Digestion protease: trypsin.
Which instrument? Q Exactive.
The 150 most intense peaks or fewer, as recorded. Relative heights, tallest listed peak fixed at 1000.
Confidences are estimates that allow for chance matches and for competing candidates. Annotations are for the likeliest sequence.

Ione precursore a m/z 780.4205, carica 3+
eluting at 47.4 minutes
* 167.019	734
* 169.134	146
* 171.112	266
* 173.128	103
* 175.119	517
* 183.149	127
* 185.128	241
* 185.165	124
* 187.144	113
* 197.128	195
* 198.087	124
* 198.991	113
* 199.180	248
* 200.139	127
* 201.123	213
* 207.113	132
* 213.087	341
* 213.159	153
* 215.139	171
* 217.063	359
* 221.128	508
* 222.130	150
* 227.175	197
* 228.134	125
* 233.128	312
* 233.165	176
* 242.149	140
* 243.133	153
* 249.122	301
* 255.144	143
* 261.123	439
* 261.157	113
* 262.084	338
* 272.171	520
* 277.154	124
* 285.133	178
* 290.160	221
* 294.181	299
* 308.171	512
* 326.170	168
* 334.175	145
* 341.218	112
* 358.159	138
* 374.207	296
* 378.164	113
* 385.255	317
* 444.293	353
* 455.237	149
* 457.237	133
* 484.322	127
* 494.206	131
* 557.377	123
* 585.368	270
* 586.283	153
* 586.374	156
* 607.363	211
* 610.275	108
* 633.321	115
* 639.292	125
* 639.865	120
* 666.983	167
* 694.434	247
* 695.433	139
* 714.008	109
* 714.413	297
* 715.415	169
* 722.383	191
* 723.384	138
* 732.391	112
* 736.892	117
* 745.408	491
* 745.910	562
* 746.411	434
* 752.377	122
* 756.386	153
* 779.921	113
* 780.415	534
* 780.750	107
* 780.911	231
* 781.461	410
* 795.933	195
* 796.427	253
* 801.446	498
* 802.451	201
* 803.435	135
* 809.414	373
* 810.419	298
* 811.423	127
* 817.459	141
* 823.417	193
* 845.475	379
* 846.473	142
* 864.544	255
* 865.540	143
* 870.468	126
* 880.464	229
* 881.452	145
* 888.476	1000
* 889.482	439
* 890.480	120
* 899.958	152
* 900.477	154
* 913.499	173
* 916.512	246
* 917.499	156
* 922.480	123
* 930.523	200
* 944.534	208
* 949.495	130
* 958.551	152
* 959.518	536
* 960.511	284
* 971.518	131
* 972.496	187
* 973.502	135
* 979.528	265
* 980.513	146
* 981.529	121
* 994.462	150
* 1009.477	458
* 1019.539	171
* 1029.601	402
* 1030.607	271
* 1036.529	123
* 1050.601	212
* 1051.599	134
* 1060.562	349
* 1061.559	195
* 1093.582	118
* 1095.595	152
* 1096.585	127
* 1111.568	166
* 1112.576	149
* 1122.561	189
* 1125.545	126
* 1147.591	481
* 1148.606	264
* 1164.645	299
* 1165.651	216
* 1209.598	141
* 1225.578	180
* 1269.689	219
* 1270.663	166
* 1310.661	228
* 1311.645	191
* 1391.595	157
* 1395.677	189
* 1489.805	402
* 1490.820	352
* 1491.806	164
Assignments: [(175.12, "y1"), (272.17, "y2"), (385.26, "y3"), (484.32, "y4"), (585.37, "y5"), (714.41, "y6"), (801.45, "y7"), (888.48, "y8"), (959.52, "y9"), (1060.56, "y10"), (1147.59, "y11"), (1310.66, "y12"), (261.16, "b2"), (633.32, "b5"), (845.48, "b7"), (958.55, "b8"), (1029.60, "b9"), (255.14, "y2-NH3"), (870.47, "y8-H2O"), (233.17, "a2"), (780.42, "precursor(3+)"), (358.16, "int. DEL"), (586.37, "y5 iso1"), (715.42, "y6 iso1"), (780.75, "precursor(3+) iso1"), (802.45, "y7 iso1"), (846.47, "b7 iso1"), (889.48, "y8 iso1"), (890.48, "y8 iso2"), (1030.61, "b9 iso1"), (1061.56, "y10 iso1")]
What it could be:
1. IFKDELVLAYSTASSETVLPR, 0.99
PTMs: none | Formula: C106H171N25O34 | Bond coverage: 16 of 20 | Precursor neutral mass: 2338.240 Da